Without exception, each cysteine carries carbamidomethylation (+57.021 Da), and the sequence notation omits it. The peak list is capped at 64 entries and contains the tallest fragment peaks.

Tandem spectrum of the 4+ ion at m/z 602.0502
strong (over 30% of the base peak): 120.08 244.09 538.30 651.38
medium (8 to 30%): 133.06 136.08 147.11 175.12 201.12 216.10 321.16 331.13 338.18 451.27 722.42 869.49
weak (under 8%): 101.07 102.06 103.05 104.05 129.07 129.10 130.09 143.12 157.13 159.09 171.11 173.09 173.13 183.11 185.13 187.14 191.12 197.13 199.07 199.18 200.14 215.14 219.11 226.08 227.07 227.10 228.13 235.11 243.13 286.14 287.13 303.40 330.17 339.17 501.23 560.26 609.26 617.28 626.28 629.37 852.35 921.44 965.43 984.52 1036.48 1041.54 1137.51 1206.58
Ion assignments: 175.12 -> y1, 338.18 -> y2, 451.27 -> y3, 538.30 -> y4, 651.38 -> y5, 722.42 -> y6, 869.49 -> y7, 984.52 -> y8, 1041.54 -> y9, 244.09 -> b2, 331.13 -> b3, 852.35 -> b8, 965.43 -> b9, 1036.48 -> b10, 1137.51 -> b11, 626.28 -> b12^2, 321.16 -> y2-NH3, 226.08 -> b2-H2O, 227.07 -> b2-NH3, 560.26 -> b11-H2O^2, 617.28 -> b12-H2O^2, 216.10 -> a2, 143.12 -> internal LG-CO, 157.13 -> internal IA-CO, 171.11 -> internal LG, 173.09 -> internal AT, 173.13 -> internal IS-CO, 183.11 -> internal IS-H2O, 185.13 -> internal IA, 191.12 -> internal FA-CO, 200.14 -> internal NL-CO, 201.12 -> internal IS, 215.14 -> internal EI-CO, 219.11 -> internal FA, 228.13 -> internal NL, 243.13 -> internal EI, 286.14 -> internal LGD, 287.13 -> internal ATN, 101.07 -> immonium Q, 102.06 -> immonium E, 120.08 -> immonium F, 136.08 -> immonium Y
Possible sequences:
1. DQSPASHEIATNLGDFAISLYR: 0.99
Modified residues: none; Elemental formula: C105H161N29O36; Calculated mass: 2404.1659 Da; Error: +2.4 ppm; Cleavages seen: 16 of 21; Neutral mass: 2404.172 Da; Order not shown by the fragments: D1-Q2, P4-E8

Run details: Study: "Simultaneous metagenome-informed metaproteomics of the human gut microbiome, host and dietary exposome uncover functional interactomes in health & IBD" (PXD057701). The study's record names Homo sapiens and Mus musculus. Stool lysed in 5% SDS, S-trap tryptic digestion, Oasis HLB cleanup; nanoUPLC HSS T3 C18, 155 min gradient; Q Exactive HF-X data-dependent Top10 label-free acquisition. The digest was prepared with trypsin. Fragmentation used: HCD.